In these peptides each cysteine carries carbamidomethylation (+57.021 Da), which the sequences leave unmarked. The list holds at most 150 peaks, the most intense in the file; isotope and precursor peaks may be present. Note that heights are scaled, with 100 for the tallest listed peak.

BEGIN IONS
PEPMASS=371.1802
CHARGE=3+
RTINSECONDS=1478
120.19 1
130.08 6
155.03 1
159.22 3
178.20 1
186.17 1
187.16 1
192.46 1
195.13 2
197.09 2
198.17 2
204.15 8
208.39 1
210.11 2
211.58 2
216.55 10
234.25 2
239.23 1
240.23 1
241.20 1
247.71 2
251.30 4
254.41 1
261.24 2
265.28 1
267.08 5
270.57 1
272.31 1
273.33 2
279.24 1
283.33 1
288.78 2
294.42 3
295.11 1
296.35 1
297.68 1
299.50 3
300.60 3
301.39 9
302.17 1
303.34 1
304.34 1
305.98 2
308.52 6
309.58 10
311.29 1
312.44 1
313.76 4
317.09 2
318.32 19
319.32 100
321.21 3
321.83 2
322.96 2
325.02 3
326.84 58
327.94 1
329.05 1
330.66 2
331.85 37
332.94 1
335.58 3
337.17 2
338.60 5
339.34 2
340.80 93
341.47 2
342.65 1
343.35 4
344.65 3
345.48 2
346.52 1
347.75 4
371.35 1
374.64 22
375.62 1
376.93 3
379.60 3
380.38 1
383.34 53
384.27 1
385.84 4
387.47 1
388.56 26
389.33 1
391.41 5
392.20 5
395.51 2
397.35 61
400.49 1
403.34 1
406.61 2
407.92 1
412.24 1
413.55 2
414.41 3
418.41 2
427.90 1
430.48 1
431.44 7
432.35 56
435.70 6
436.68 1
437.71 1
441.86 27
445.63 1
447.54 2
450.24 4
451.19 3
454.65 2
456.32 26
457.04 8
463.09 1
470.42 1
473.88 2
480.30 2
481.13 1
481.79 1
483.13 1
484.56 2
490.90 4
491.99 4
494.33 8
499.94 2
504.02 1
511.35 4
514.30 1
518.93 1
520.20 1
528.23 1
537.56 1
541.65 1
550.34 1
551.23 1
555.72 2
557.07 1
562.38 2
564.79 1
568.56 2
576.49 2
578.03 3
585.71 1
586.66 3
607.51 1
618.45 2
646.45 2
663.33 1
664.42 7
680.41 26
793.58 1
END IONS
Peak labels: y2 204.15 | b3 318.32 | y3 319.32 | b7-H2O^2 331.85 | b7^2 340.80 | b8^2 397.35 | y4 432.35 | b7 680.41
Top candidate: IM[Oxidation]GASGFLDGK
How sure: favoured
Close rivals: n/a
Observed mass: 1110.519 Da

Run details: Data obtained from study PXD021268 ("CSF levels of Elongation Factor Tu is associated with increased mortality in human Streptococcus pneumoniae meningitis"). The sample is from Homo sapiens. Proteolysis: trypsin. The instrument was LTQ Orbitrap, and the fragmentation method was CID. Expect fragment mass errors of up to 0.5 m/z.